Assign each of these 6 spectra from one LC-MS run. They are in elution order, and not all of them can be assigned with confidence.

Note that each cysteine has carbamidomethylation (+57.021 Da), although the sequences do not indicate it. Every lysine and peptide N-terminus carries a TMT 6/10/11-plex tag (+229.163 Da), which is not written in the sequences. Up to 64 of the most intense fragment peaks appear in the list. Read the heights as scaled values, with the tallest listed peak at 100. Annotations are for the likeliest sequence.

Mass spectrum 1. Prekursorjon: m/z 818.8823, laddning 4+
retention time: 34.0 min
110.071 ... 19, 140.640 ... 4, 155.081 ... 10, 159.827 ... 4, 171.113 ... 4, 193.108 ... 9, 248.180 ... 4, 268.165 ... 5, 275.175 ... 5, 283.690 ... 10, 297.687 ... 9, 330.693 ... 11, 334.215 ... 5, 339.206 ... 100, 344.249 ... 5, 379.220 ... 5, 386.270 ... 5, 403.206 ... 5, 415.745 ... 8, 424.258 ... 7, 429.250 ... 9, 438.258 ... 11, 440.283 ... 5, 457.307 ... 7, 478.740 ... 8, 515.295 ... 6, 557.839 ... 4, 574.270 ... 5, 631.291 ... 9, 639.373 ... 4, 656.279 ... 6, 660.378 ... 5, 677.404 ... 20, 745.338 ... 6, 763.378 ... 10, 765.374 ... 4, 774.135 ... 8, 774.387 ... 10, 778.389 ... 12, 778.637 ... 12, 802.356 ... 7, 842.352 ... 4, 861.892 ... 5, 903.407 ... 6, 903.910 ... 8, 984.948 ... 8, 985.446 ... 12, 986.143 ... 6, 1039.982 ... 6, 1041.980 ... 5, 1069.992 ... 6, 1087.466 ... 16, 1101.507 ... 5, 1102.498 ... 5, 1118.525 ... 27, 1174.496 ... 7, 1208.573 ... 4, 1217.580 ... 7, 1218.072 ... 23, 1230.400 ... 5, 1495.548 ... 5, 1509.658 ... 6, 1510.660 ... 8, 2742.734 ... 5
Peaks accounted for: 403.206 [y5], 574.270 [y8], 631.291 [y9], 745.338 [y11], 802.356 [y12], 1087.466 [y17], 1174.496 [y18], 656.279 [y19++], 1509.658 [y21], 861.892 [y23++], 386.270 [b1], 457.307 [b2], 297.687 [b3++], 842.352 [y13-NH3], 440.283 [b2-NH3], 677.404 [b4-H3PO4], 339.206 [b4-H3PO4++], 438.258 [b6-H3PO4++], 515.295 [b8-H3PO4++], 155.081 [internal-PG], 171.113 [internal-GI], 268.165 [internal-PGI], 110.071 [imm. H], 1510.660 [y21 13C]
Possible identities: {"RAHT(ph)PTPGIYM(ox)GRPTHSGGGGGGGGGGGGGGGGR": "90%"}

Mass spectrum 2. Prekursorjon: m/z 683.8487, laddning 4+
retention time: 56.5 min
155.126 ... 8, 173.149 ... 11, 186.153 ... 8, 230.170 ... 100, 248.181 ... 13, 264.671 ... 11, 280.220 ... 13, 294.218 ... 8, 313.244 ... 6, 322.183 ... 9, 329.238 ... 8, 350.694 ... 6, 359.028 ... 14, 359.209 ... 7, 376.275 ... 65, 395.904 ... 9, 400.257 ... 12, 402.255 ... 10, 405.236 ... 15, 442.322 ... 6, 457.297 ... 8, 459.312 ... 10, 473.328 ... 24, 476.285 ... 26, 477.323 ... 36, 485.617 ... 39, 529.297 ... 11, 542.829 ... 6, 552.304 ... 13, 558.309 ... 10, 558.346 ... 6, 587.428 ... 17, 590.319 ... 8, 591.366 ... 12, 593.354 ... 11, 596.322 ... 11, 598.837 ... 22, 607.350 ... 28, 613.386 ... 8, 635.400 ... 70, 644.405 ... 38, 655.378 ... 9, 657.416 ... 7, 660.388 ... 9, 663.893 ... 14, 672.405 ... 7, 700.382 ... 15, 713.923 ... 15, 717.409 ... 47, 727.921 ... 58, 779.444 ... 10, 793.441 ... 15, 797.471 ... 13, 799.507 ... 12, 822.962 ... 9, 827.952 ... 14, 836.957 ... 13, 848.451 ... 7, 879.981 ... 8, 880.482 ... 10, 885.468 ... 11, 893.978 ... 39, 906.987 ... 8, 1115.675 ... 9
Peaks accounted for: 376.275 [y1], 477.323 [y2], 591.366 [y3], 587.428 [b1], 294.218 [b1++], 799.507 [b3], 400.257 [b3++], 542.829 [b5++], 607.350 [b6++], 405.236 [b6+++], 663.893 [b7++], 727.921 [b8++], 485.617 [b8+++], 793.441 [b9++], 529.297 [b9+++], 836.957 [b10++], 558.309 [b10+++], 893.978 [b11++], 596.322 [b11+++], 459.312 [y2-H2O], 660.388 [y4-H3PO4], 717.409 [y5-H3PO4], 359.209 [y5-H3PO4++], 848.451 [y6-H3PO4], 598.837 [b6-NH3++], 655.378 [b7-NH3++], 827.952 [b10-H2O++], 885.468 [b11-NH3++], 230.170 [cleaved tag]
Possible identities: {"KPDREEIQMSNMGS(ph)NTK": "99%"}

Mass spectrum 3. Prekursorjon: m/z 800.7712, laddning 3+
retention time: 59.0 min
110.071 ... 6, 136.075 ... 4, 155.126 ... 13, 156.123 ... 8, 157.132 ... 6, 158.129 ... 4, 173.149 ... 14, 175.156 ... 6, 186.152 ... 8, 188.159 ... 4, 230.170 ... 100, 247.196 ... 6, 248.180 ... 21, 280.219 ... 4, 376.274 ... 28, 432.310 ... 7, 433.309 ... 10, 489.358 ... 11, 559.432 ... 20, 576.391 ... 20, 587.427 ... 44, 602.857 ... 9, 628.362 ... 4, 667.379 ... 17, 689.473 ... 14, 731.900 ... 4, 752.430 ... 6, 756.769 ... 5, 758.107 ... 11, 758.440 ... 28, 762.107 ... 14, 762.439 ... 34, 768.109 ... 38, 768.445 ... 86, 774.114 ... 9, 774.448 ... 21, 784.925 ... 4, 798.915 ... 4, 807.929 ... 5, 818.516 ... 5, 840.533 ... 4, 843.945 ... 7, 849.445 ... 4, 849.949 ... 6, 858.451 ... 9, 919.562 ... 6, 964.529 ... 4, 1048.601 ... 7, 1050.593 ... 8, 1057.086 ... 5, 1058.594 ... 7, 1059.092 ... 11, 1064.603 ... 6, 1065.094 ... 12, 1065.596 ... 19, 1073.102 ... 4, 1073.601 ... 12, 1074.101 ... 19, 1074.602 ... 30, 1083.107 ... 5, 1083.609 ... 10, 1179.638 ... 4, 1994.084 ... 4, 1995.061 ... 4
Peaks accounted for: 376.274 [y1], 489.358 [y2], 576.391 [y3], 689.473 [y4], 818.516 [y5], 919.562 [y6], 1048.601 [y7], 602.857 [y8++], 667.379 [y9++], 731.900 [y10++], 587.427 [b1], 858.451 [y13-H3PO4++], 840.533 [b4-H3PO4], 559.432 [a1], 768.109 [parent-H3PO4+++], 230.170 [cleaved tag], 768.445 [parent-H3PO4+++ 13C]
Possible identities: {"KPSS(ph)EERETEISLK": "50%", "KPS(ph)SEERETEISLK": "50%"}

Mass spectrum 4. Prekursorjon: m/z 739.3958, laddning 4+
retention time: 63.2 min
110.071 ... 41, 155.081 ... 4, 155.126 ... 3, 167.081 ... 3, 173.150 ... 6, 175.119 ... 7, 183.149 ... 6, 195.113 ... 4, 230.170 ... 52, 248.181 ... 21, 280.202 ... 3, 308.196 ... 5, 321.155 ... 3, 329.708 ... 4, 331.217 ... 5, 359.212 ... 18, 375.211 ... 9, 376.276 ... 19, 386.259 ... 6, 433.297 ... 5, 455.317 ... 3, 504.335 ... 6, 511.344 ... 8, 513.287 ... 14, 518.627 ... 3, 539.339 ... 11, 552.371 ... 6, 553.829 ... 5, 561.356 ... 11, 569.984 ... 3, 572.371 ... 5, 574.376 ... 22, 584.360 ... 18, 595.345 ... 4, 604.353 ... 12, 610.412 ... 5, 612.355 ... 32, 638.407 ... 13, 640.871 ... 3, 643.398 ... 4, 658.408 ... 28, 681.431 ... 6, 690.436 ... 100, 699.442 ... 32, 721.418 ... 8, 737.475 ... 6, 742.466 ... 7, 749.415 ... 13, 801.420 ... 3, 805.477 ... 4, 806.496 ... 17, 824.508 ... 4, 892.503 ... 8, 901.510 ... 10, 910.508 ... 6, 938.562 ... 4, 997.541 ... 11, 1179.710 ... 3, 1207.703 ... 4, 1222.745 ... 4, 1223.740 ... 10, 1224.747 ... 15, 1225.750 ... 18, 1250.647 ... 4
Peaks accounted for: 376.276 [y1], 433.297 [y2], 504.335 [y3], 561.356 [y4], 658.408 [y5], 329.708 [y5++], 572.371 [b3], 938.562 [b7], 553.829 [b9++], 1207.703 [b10], 604.353 [b10++], 595.345 [b10-H2O++], 1179.710 [a10], 230.170 [cleaved tag]
Possible identities: {"RSVPPATPATPTS(ph)PATVDAAVPGAGK": "60%", "RSVPPATPATPTSPAT(ph)VDAAVPGAGK": "15%", "RSVPPATPATPT(ph)SPATVDAAVPGAGK": "10%"}

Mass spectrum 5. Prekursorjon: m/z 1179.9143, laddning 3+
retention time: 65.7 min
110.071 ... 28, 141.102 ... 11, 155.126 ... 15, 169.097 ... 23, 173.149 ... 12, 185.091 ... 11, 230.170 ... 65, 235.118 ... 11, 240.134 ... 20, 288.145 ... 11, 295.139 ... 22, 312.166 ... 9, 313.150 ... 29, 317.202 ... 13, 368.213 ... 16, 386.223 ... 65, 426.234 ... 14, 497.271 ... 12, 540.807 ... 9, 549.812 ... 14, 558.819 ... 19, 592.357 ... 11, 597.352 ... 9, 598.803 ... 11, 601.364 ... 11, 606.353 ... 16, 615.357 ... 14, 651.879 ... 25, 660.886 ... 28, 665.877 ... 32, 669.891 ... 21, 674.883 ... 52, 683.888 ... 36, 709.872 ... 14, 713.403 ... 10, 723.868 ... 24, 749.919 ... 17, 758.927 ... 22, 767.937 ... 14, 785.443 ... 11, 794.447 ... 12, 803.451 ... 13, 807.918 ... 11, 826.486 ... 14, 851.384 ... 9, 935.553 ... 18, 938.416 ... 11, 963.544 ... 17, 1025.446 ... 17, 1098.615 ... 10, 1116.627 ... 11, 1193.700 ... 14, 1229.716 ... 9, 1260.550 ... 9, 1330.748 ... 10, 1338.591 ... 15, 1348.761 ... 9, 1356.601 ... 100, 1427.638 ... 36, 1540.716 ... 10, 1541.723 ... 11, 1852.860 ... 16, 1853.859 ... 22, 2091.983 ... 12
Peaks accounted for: 851.384 [y9], 938.416 [y10], 1025.446 [y11], 1356.601 [y14], 1427.638 [y15], 1540.716 [y16], 1852.860 [y19], 2091.983 [y22], 317.202 [b1], 598.803 [b6++], 723.868 [b8++], 807.918 [b10++], 312.166 [y3-NH3], 1338.591 [y14-H2O], 386.223 [b2-H3PO4], 1098.615 [b6-H3PO4], 549.812 [b6-H3PO4++], 606.353 [b7-H3PO4++], 1348.761 [b8-H3PO4], 674.883 [b8-H3PO4++], 758.927 [b10-H3PO4++], 794.447 [b11-H3PO4++], 141.102 [internal-PA-CO], 169.097 [internal-PA], 185.091 [internal-PS], 235.118 [internal-HP], 240.134 [internal-PAA], 295.139 [internal-PSQ-H2O], 313.150 [internal-PSQ], 426.234 [internal-PSQL], 497.271 [internal-PSQLA], 713.403 [internal-PKEE], 826.486 [internal-PKEEL], 963.544 [internal-PKEELH], 110.071 [imm. H], 230.170 [cleaved tag], 1541.723 [y16 13C], 1853.859 [y19 13C]
Possible identities: {"SS(ph)PKEELHPAAPSQLAPSFSSSSSSSSGPR": "85%", "S(ph)SPKEELHPAAPSQLAPSFSSSSSSSSGPR": "5%"}

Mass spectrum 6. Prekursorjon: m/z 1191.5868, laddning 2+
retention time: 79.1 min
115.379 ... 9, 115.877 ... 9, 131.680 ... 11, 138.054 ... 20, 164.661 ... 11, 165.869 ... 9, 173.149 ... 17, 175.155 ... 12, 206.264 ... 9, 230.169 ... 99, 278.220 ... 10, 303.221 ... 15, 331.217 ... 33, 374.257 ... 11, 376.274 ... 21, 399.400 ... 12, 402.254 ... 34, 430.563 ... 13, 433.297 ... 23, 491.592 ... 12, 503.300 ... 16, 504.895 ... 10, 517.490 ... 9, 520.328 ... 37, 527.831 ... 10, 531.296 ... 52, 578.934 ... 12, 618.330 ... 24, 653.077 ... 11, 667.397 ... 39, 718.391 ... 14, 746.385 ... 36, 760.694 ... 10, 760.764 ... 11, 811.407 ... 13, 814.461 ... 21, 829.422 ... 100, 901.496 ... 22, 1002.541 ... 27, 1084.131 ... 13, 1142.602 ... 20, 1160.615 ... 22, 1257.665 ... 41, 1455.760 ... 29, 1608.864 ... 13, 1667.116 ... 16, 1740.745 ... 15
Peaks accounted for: 376.274 [y1], 433.297 [y2], 520.328 [y3], 667.397 [y4], 814.461 [y5], 901.496 [y6], 1002.541 [y7], 1160.615 [y9], 1257.665 [y10], 1455.760 [y12], 331.217 [b1], 402.254 [b2], 531.296 [b3], 618.330 [b4], 746.385 [b5], 829.422 [b6-H3PO4], 303.221 [a1], 374.257 [a2], 503.300 [a3], 718.391 [a5], 1142.602 [parent-H3PO4++], 230.169 [cleaved tag]
Possible identities: {"TAESQT(ph)PTPSATSFFSGK": "98%"}

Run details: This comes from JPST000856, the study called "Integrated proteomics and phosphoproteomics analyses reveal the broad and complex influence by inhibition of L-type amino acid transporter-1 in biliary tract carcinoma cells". organism=Homo sapiens. Four biliary tract cancer cell lines were treated with the LAT1-specific inhibitor JPH203 to examine changes in protein expression and phosphorylation signalling. Treated and control samples of each cell line were labelled with tandem mass tags and analysed as whole proteome and as IMAC-enriched phosphoproteome, each labelled set split into several fractions. Experimental condition: strain: HuCCT1; material: biliary tract cancer cells; extract: IMAC phosphopeptide enrichment. Proteins were subjected to digestion with trypsin. Mass spectrometer: Q Exactive.